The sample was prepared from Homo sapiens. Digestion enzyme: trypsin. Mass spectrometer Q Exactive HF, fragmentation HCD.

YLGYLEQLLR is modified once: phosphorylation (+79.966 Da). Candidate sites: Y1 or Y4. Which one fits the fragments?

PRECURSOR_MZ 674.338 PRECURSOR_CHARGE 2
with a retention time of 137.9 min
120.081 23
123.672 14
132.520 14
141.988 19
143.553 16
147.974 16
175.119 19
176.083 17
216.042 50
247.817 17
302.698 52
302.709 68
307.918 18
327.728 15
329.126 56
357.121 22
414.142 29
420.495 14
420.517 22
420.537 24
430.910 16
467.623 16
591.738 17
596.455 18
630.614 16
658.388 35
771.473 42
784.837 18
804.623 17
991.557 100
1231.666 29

Result: site Y1, Y[+79.9663]LGYLEQLLR. Localization to Y1 is in line with b2 at 357.121, b3 at 414.142 and y8 at 991.557; localization to Y4 is not.

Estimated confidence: 99%
Marked peaks: {"y8": 991.557, "a2": 329.126, "a1": 216.042, "y6": 771.473, "y5": 658.388, "b3": 414.142, "b2": 357.121, "y1": 175.119}